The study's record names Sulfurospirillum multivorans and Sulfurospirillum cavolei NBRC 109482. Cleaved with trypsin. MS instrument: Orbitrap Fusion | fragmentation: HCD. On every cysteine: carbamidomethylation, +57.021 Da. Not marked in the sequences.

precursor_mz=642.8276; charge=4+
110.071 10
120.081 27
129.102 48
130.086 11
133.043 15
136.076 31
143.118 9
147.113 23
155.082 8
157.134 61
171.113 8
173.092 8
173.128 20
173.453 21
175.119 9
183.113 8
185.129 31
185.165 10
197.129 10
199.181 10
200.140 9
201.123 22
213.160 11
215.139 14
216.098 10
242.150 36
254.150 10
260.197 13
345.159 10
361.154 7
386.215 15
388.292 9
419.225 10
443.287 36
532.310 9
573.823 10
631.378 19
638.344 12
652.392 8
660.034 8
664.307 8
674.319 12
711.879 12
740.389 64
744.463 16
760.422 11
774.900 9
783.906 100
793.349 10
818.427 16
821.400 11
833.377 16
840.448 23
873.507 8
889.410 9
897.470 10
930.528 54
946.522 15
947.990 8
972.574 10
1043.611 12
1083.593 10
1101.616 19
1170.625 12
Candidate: ALCSLETNLSGFESIKADEDKLK
Reliability: firm
PTMs: only the fixed ones
Chemical formula: C110H182N28O40S
Theoretical neutral mass: 2567.2789 Da
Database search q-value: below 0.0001
Precursor neutral mass: 2567.281 Da
Residues whose order the peaks leave open: A1-L2, S4-E6, S14-I15, A17-D20
Matched peaks:
y14 2+	783.906
y13 2+	740.389
a2	157.134
y1-H2O	129.102
b2	185.129
Imm-F	120.081
y1	147.113
y15 2+	840.448
internal-SL	201.123
internal-SL-CO	173.128
y7	818.427
Imm-C(cam)	133.043
y8	946.522
y2	260.197
y11 2+	638.344
b6	674.319
y12 2+	711.879
y1-NH3	130.086
internal-TN	216.098
y16 2+	897.470
b3	345.159
y10 2+	573.823
y3	388.292
b8	889.410
y14-H2O 2+	774.900
internal-KA	200.140
y17 2+	947.990
internal-SL-H2O	183.113
internal-LCS	361.154